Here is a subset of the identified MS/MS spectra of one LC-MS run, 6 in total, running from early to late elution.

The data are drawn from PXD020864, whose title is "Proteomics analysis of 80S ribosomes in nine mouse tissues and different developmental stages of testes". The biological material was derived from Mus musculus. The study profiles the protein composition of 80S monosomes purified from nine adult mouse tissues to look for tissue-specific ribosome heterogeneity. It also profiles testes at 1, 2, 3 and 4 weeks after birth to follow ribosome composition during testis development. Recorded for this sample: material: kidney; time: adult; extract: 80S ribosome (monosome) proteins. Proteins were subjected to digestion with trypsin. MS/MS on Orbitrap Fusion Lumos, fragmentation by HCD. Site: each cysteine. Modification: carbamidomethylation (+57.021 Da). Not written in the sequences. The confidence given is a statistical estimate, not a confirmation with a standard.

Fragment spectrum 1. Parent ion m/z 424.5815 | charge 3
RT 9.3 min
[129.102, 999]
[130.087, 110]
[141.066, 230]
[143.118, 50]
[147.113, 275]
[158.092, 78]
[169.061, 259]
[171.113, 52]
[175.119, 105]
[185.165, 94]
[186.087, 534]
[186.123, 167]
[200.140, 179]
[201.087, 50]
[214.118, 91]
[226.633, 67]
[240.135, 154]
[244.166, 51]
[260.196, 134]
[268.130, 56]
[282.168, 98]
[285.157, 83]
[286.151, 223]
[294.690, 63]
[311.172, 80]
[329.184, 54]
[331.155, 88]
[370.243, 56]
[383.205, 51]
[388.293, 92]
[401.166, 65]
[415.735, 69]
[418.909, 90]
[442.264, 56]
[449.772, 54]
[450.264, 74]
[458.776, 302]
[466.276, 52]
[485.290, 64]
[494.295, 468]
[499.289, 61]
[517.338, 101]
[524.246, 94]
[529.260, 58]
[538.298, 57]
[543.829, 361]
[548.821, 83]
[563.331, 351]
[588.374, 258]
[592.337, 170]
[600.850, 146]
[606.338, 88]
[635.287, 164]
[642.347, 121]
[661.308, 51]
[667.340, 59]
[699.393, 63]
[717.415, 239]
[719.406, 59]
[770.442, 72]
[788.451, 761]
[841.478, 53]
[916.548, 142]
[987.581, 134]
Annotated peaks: 147.113 -> y1 +K; 260.196 -> y2 +I; 388.293 -> y3 +K; 517.338 -> y4 +E; 588.374 -> y5 +A; 294.690 -> y5(2+); 717.415 -> y6 +E; 788.451 -> y7 +A; 916.548 -> y8 +K; 458.776 -> y8(2+); 987.581 -> y9 +A; 494.295 -> y9(2+); 543.829 -> y10(2+) +V; 600.850 -> y11(2+) +N; 186.087 -> b2 +AN; 285.157 -> b3 +V; 129.102 -> y1-18; 130.087 -> y1-17; 770.442 -> y7-18; 449.772 -> y8-18(2+); 450.264 -> y8-17(2+); 485.290 -> y9-18(2+); 592.337 -> y11-17(2+); 169.061 -> b2-17; 268.130 -> b3-17; 466.276 -> b5-18; 538.298 -> b6-17; 667.340 -> b7-17; 158.092 -> a2; 418.909 -> p-17(3+); 143.118 -> internal VA-28; 171.113 -> internal VA; 186.123 -> internal NV-28; 200.140 -> internal AK; 201.087 -> internal AE; 214.118 -> internal NV; 311.172 -> internal KAE-18; 329.184 -> internal KAE; 370.243 -> internal VAKA; 401.166 -> internal AEAE; 442.264 -> internal AEKI
Match: ANVAKAEAEKIK - 0.99
Share of listed intensity explained: 74%

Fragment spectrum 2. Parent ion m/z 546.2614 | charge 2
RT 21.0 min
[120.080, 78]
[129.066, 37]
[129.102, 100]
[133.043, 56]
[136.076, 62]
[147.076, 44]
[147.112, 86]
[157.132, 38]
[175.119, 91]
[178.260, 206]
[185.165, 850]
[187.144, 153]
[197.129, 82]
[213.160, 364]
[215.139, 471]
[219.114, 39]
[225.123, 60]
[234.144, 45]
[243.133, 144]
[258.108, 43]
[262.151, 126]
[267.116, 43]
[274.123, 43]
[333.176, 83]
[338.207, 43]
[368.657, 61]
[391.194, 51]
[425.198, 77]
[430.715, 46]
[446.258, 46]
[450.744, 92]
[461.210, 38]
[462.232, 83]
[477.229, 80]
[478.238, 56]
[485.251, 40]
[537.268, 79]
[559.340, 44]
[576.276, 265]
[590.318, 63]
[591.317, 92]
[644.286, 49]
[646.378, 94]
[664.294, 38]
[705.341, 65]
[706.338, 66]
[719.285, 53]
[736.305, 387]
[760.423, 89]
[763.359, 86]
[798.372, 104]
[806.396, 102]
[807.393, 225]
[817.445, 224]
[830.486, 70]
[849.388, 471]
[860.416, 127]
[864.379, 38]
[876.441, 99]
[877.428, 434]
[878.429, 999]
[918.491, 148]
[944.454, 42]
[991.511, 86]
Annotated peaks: 175.119 -> y1 +R; 262.151 -> y2 +S; 391.194 -> y3 +E; 462.232 -> y4 +A; 576.276 -> y5 +N; 736.305 -> y6 +C; 368.657 -> y6(2+); 849.388 -> y7 +L; 425.198 -> y7(2+); 243.133 -> b2 +EI; 719.285 -> y6-17; 944.454 -> y8-18; 225.123 -> b2-18; 338.207 -> b3-18; 215.139 -> a2; 133.043 -> C(cam) immonium
Match: EILCNAESR - 0.99
Share of listed intensity explained: 29%
Looks chimeric with: VIATDINESK, 2+, precursor 545.29. Ions: 147.112 -> y1; 213.160 -> b2; 234.144 -> y2; 477.229 -> y4; 590.318 -> y5; 705.341 -> y6; 877.428 -> y8

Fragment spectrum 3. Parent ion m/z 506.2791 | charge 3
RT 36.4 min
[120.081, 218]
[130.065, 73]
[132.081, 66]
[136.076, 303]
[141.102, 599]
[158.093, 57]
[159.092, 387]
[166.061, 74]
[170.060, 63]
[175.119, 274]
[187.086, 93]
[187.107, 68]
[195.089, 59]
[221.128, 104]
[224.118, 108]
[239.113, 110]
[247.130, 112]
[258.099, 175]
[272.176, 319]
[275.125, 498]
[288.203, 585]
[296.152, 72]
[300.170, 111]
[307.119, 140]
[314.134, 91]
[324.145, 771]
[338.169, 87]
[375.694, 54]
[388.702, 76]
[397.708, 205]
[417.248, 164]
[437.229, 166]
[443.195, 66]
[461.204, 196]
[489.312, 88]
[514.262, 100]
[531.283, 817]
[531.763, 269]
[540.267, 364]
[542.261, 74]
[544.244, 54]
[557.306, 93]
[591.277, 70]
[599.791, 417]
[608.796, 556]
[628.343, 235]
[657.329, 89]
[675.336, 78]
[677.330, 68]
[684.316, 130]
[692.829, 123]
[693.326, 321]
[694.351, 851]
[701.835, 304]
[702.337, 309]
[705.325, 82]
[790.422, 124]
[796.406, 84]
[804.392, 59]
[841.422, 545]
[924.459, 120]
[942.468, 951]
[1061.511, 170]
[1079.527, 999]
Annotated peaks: 489.312 -> y4; 790.422 -> y6 +DW; 557.306 -> b5; 628.343 -> b6 +A; 540.267 -> b5-17; 159.092 -> W immonium
Match: RAESLAVDWVSRK - 0.90
Share of listed intensity explained: 9%

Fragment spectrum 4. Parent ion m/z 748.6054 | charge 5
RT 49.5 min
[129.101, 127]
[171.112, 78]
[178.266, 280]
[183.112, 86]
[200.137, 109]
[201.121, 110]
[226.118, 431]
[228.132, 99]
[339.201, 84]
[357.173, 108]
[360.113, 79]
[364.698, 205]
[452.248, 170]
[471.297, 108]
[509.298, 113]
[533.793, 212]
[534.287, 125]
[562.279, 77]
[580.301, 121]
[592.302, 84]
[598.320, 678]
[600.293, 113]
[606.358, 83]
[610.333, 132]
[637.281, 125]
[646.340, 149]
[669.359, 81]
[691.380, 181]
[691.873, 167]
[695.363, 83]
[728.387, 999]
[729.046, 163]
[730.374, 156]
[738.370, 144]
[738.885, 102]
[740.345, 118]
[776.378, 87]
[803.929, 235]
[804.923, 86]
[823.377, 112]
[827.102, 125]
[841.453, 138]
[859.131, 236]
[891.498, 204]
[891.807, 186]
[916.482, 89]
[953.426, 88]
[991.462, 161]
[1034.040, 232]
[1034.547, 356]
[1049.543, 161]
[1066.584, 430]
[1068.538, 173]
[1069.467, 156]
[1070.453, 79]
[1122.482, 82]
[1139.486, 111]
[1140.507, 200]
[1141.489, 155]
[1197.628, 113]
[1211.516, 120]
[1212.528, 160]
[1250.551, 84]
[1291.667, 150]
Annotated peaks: 471.297 -> y4; 728.387 -> y6 +PC; 364.698 -> y6(2+); 1066.584 -> y9 +PQI; 533.793 -> y9(2+); 646.340 -> y11(2+) +PQ; 1034.040 -> y19(2+); 859.131 -> y24(3+); 891.498 -> y25(3+) +P; 228.132 -> b2 +QV; 357.173 -> b3 +E; 534.287 -> b10(2+); 891.807 -> b26(3+); 129.101 -> y1-18; 452.248 -> b4-18; 339.201 -> b6-18(2+); 1049.543 -> b10-18; 200.137 -> a2; 598.320 -> internal PKDVSA; 606.358 -> internal PPPVSK; 1034.547 -> y19(2+) isotope
Match: QVEIPKDVSAPPPVSKPPAPTQPSPQPQIPCPARK - 0.90
Share of listed intensity explained: 47%

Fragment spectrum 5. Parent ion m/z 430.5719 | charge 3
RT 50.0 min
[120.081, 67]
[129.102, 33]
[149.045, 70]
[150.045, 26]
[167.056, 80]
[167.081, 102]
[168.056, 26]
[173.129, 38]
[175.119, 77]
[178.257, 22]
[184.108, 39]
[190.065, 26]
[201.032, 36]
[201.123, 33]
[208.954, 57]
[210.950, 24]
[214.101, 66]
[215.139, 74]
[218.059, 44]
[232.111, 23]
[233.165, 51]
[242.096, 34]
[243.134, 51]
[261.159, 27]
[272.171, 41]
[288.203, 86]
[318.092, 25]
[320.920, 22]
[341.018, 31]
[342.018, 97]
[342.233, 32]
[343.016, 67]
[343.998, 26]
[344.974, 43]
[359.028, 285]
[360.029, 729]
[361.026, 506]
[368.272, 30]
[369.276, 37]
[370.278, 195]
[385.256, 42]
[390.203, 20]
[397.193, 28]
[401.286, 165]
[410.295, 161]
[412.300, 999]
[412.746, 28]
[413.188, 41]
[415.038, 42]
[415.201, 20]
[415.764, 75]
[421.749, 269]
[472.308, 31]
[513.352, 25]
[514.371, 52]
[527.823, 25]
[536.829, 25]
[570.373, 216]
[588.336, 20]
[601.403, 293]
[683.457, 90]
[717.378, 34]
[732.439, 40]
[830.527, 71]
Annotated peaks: 175.119 -> y1 +R; 272.171 -> y2 +P; 385.256 -> y3 +L; 513.352 -> y4 +K; 570.373 -> y5 +G; 683.457 -> y6 +I; 342.233 -> y6(2+); 830.527 -> y7 +F; 415.764 -> y7(2+); 472.308 -> y8(2+) +I; 536.829 -> y9(2+) +E; 218.059 -> b2 +GC; 527.823 -> y9-18(2+); 190.065 -> a2; 120.081 -> F immonium
Match: GCEIFIGKLPR - 0.90
Share of listed intensity explained: 14%

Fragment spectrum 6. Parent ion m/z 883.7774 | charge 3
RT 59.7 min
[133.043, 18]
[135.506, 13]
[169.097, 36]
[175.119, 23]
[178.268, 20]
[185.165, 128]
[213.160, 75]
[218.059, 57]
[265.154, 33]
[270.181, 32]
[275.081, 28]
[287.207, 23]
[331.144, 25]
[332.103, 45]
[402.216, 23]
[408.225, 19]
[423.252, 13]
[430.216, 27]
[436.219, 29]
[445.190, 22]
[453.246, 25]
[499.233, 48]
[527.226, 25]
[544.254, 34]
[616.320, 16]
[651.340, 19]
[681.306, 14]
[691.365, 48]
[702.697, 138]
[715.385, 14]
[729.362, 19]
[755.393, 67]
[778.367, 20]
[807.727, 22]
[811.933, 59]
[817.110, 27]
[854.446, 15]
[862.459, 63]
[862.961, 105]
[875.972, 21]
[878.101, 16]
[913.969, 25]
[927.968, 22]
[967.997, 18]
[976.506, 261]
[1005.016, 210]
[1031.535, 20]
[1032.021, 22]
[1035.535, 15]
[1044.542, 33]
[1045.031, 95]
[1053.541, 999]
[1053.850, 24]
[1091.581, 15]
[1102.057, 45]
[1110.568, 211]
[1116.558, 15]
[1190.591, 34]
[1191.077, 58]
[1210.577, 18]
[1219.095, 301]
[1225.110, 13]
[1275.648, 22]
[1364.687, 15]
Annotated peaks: 175.119 -> y1 +R; 423.252 -> y8(2+); 691.365 -> y13(2+); 755.393 -> y14(2+) +Q; 811.933 -> y15(2+) +L; 862.459 -> y16(2+) +T; 927.968 -> y17(2+) +M; 976.506 -> y18(2+) +P; 1005.016 -> y19(2+) +G; 1053.541 -> y20(2+) +P; 1110.568 -> y21(2+) +N; 1190.591 -> y22(2+) +C; 1219.095 -> y23(2+) +G; 1275.648 -> y24(2+) +L; 213.160 -> b2 +VL; 270.181 -> b3 +G; 430.216 -> b4 +C; 544.254 -> b5 +N; 616.320 -> y6-17; 715.385 -> y7-17; 1091.581 -> y10-18; 1364.687 -> y13-17; 967.997 -> y18-17(2+); 1044.542 -> y20-18(2+); 1045.031 -> y20-17(2+); 1102.057 -> y21-17(2+); 1210.577 -> y23-17(2+); 527.226 -> b5-17; 681.306 -> b7-17; 778.367 -> b8-17; 185.165 -> a2; 402.216 -> a4; 878.101 -> p-17(3+); 218.059 -> internal GC; 275.081 -> internal CN; 331.144 -> internal LGC; 332.103 -> internal GCN; 445.190 -> internal LGCN; 133.043 -> C(cam) immonium; 862.961 -> y16(2+) isotope
Match: VLGCNPGPMTLQGTNTYLVGTGSRR - 0.99
Share of listed intensity explained: 83%